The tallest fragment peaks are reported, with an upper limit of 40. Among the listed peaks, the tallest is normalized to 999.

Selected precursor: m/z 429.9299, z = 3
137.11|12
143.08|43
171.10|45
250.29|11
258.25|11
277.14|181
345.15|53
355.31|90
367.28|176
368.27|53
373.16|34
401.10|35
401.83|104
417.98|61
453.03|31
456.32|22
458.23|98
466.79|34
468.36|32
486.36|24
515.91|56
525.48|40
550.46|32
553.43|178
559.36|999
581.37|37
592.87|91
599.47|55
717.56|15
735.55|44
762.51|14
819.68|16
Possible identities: {"GLSDILK[Label:13C(6)15N(2)]PALSR[Label:13C(6)15N(4)]": "99%"}
Modified residues: a heavy SILAC label on K7 and a heavy SILAC label on R12; Bond coverage: 7 of 11; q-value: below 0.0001; Protein: ATP-dependent Clp protease ATP-binding subunit ClpL (clpL, Q99R88); Residues whose order the peaks leave open: G1-L2, A9-R12
Peak annotations: 171.10 -> b_2, 258.25 -> b_3, 277.14 -> y_5++, 355.31 -> b_4-H2O, 367.28 -> y_3-H2O, 373.16 -> b_4, 401.83 -> y_7++, 456.32 -> y_4, 458.23 -> y_8++, 468.36 -> b_5-H2O, 486.36 -> b_5, 515.91 -> y_9++, 550.46 -> y_10-H2O++, 553.43 -> y_5, 559.36 -> y_10++, 581.37 -> b_6-H2O, 599.47 -> b_6, 735.55 -> b_7

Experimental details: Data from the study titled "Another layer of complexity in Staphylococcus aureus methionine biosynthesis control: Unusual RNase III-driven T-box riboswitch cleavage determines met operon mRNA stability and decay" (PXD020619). Sampled organism(s): Staphylococcus aureus subsp. aureus str. Newman. Experimental condition: strain: Newman; material: cells; medium: chemically defined medium without methionine; treatment: methionine addition after methionine deprivation; dose: 10 mM methionine. The peptides result from digestion with trypsin. Fragment masses are of low resolution, good to about 0.5 m/z.